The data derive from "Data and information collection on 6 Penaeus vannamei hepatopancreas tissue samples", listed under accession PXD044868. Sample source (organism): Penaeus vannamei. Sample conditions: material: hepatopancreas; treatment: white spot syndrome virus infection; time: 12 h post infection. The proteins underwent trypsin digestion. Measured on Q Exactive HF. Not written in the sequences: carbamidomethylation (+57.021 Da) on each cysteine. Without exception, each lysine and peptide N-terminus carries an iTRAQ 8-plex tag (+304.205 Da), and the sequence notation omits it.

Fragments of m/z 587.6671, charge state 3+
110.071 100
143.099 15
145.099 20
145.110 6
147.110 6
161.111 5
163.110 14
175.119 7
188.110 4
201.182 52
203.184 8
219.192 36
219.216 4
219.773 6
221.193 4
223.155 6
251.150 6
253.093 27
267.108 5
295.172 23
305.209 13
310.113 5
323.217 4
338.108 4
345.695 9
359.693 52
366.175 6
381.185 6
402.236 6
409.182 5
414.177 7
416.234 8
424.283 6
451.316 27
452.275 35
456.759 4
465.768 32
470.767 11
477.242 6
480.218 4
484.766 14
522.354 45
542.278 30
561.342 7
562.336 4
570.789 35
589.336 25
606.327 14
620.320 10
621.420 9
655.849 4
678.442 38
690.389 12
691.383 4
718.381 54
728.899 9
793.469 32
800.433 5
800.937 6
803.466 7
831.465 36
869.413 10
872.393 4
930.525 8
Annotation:
* 451.316 = y1
* 522.354 = y2
* 621.420 = y3
* 678.442 = y4
* 793.469 = y5
* 930.525 = y6
* 465.768 = y6++
* 452.275 = b1
* 589.336 = b2
* 295.172 = b2++
* 718.381 = b3
* 359.693 = b3++
* 831.465 = b4
* 416.234 = b4++
* 484.766 = b5++
* 542.278 = b6++
* 570.789 = b7++
* 620.320 = b8++
* 655.849 = b9++
* 456.759 = y6-H2O++
* 424.283 = a1
* 561.342 = a2
* 690.389 = a3
* 803.466 = a4
* 223.155 = int IH-CO
* 251.150 = int IH
* 253.093 = int HD
* 267.108 = int HE
* 310.113 = int HDG
* 366.175 = int IHD
* 409.182 = int HDGV
* 110.071 = immonium H
* 305.209 = whole tag
Putative IDs: {"FHEIHDGVAK": "99%"}
Modifications: only the fixed ones
Calculated monoisotopic mass: 1759.9831 Da
Intensity explained: 71%
Cleavages seen: 9 of 9
Species: Penaeus vannamei
Precursor neutral mass: 1759.979 Da